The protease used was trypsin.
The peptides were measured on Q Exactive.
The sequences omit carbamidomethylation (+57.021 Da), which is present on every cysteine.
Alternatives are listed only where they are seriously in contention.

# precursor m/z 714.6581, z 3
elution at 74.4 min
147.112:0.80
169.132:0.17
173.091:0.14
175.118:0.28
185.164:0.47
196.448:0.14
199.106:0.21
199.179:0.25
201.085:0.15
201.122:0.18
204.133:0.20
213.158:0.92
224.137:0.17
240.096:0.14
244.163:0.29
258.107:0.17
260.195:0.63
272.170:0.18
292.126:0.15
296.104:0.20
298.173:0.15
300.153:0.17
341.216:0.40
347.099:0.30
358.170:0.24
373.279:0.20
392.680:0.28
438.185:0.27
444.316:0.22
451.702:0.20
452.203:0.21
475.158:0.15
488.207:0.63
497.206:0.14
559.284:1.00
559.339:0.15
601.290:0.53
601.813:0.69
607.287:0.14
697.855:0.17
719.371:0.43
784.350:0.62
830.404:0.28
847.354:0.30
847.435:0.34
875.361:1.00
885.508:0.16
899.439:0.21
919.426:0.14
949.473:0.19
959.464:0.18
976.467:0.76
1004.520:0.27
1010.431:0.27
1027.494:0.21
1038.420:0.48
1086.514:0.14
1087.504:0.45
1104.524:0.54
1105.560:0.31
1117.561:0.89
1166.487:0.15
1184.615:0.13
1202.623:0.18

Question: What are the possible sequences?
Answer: TRDDLNCYQEQCDAILK, firm

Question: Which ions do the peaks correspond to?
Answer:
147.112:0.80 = y1
169.132:0.17 = ?
173.091:0.14 = ?
175.118:0.28 = ?
185.164:0.47 = ?
196.448:0.14 = ?
199.106:0.21 = ?
199.179:0.25 = ?
201.085:0.15 = ?
201.122:0.18 = ?
204.133:0.20 = ?
213.158:0.92 = ?
224.137:0.17 = ?
240.096:0.14 = internal QE-H2O
244.163:0.29 = ?
258.107:0.17 = internal QE
260.195:0.63 = y2
272.170:0.18 = ?
292.126:0.15 = internal YQ
296.104:0.20 = ?
298.173:0.15 = ?
300.153:0.17 = internal DAI
341.216:0.40 = ?
347.099:0.30 = internal CDA
358.170:0.24 = b6²⁺
373.279:0.20 = y3
392.680:0.28 = ?
438.185:0.27 = b7²⁺
444.316:0.22 = y4
451.702:0.20 = ?
452.203:0.21 = ?
475.158:0.15 = internal QCDA
488.207:0.63 = b4
497.206:0.14 = ?
559.284:1.00 = ?
559.339:0.15 = y5
601.290:0.53 = b5
601.813:0.69 = ?
607.287:0.14 = ?
697.855:0.17 = ?
719.371:0.43 = y6
784.350:0.62 = ?
830.404:0.28 = y7-NH3
847.354:0.30 = ?
847.435:0.34 = y7
875.361:1.00 = b7
885.508:0.16 = ?
899.439:0.21 = ?
919.426:0.14 = ?
949.473:0.19 = ?
959.464:0.18 = ?
976.467:0.76 = y8
1004.520:0.27 = ?
1010.431:0.27 = a8
1027.494:0.21 = ?
1038.420:0.48 = b8
1086.514:0.14 = y9-H2O
1087.504:0.45 = y9-NH3
1104.524:0.54 = y9
1105.560:0.31 = ?
1117.561:0.89 = ?
1166.487:0.15 = b9
1184.615:0.13 = ?
1202.623:0.18 = ?

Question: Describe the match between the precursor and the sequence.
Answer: With a calculated m/z of 714.6579, the error comes to +0.3 ppm.

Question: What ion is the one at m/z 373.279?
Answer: Peak at m/z 373.279, assigned y3: the last 3 residues (ILK), charge 1+.

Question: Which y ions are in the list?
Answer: y1, y2, y3, y4, y5, y6, y7, y8 and y9.